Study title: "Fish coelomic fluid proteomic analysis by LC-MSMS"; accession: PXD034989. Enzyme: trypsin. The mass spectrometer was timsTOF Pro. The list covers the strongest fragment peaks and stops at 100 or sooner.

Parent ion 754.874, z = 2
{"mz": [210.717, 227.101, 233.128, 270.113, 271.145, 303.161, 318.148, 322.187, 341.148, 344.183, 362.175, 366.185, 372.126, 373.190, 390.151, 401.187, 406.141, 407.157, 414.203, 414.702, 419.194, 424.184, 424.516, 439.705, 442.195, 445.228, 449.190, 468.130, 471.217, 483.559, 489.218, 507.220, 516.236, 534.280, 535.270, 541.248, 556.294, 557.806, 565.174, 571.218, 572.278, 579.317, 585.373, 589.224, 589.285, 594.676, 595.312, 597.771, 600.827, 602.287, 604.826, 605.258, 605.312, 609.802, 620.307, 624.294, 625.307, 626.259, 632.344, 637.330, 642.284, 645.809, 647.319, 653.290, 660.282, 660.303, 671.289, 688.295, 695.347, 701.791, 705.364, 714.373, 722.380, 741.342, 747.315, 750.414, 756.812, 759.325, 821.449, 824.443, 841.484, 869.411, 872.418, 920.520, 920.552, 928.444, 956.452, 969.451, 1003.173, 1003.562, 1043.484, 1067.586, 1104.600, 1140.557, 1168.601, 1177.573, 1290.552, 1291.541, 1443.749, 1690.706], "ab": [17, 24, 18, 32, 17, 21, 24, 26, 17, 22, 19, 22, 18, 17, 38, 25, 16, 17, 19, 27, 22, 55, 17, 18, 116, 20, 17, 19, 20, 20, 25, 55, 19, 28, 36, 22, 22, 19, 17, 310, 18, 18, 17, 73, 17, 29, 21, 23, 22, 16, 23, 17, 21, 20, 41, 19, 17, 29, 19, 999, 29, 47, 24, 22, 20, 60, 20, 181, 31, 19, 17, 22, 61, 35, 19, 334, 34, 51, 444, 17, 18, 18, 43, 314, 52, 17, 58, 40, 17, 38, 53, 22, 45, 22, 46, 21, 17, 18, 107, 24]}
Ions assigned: y5 (637.33); y6 +L (750.41); y7 +A (821.45); y8 +V (920.52); y9^2+ +M[Oxidation] (534.28); y10 +T (1168.60); b3 +[Gln->pyro-Glu]-QAS (270.11); b4 +A (341.15); b5 +T (442.20); b6 +M[Oxidation] (589.22); b7 +V (688.30); b8 +A (759.33); b9 +L (872.42); y5-NH3 (620.31); y9-CH4SO (1003.56); y10-CH4SO (1104.60); b5-H2O (424.18); b6-H2O (571.22); b7-CH4SO (624.29); a7 (660.30); internal-M[Oxidation]VA (318.15); internal-SATM[Oxidation] (407.16); internal-ATM[Oxidation]V (419.19)
Candidate peptides: {"[Gln->pyro-Glu]-QASATM[Oxidation]VALPYTTR": 0.99}
PTMs: cyclisation to pyroglutamate on the N-terminus and oxidation on M6 | Calculated monoisotopic mass: 1507.7341 Da | Cleavages seen: 7 of 13 | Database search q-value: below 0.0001 | Measured neutral mass: 1507.733 Da